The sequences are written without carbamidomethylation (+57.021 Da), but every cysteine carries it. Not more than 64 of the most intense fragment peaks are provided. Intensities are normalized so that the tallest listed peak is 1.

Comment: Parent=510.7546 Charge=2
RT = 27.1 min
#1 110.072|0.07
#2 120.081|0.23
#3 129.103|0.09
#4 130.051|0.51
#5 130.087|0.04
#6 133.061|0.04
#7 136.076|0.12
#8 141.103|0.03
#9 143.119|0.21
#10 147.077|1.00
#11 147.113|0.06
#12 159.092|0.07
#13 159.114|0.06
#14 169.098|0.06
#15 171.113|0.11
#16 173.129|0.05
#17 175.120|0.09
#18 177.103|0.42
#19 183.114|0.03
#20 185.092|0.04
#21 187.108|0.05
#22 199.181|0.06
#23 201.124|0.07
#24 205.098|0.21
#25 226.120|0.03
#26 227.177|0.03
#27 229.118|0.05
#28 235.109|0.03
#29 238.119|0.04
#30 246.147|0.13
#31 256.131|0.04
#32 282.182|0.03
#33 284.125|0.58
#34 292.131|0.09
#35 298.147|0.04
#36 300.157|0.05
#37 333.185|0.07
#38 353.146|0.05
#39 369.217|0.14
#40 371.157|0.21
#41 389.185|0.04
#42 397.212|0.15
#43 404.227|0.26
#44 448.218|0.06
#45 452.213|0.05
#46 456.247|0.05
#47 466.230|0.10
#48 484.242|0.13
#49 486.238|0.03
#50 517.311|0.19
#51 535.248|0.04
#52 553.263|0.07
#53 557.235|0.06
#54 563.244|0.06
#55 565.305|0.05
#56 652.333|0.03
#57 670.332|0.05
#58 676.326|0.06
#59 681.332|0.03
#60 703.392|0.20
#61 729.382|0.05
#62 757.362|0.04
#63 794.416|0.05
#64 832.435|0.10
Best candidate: GFSPADISVQ, probability 99%
Molecular formula: C45H69N11O16
Precursor mass error: +2.2 ppm
Share of listed intensity explained: 55%
Bond coverage: 5 of 9
Neutral mass: 1019.495 Da
Order not fixed by the main ion series: G1-F2, A5-S8
Matched peaks:
147.08,y1
246.15,y2
729.38,y7
205.10,b2
292.13,b3
389.19,b4
130.05,y1-NH3
229.12,y2-NH3
557.24,b6-H2O
757.36,b8-H2O
177.10,a2
238.12,internal SPA-H2O
256.13,internal SPA
284.13,internal PAD
300.16,internal ADI
371.16,internal SPAD
397.21,internal PADI
484.24,internal PADIS
120.08,imm. F

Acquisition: Digestion protease: trypsin. Note that the data were acquired on Orbitrap Fusion Lumos with HCD fragmentation.